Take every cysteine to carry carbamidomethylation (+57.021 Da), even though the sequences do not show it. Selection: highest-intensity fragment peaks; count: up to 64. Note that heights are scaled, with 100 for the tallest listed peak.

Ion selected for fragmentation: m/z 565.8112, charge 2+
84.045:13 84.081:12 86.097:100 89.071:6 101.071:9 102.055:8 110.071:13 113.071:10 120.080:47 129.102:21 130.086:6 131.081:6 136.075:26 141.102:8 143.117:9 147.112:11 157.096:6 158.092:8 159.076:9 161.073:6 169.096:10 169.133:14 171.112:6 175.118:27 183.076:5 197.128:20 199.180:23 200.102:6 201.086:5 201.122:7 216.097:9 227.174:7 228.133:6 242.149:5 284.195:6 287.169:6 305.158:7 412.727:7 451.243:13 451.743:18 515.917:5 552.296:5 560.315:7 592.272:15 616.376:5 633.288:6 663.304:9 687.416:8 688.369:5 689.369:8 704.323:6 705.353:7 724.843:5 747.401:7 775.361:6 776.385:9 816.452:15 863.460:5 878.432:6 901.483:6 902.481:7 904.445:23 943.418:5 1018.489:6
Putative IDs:
1. SAGVEASLAVAR (99%)
Modified residues: none
Chemical formula: C47H83N15O17
Precursor mass error: -1.1 ppm
Backbone bonds with an ion: 6 of 11
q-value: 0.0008
Measured neutral mass: 1129.608 Da
Stretches of unproven order: S1-A2, S7-A11
Interpreted peaks:
- 175.118: y(1) +R
- 616.376: y(6)
- 687.416: y(7) +A
- 816.452: y(8) +E
- 159.076: b(2) +SA
- 216.097: b(3) +G
- 158.092: y(1)-NH3
- 131.081: a(2)
- 228.133: int(AGV)
- 242.149: int(AVA)
- 284.195: int(LAV)
- 84.045: E-H2O immonium
- 86.097: L/I immonium
- 102.055: E immonium

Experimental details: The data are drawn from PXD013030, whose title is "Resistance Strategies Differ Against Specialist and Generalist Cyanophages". Recorded for this sample: organism: Synechococcus; treatment: cyanophage infection. Digestion enzyme: trypsin. Recorded with HCD fragmentation (instrument: Q Exactive).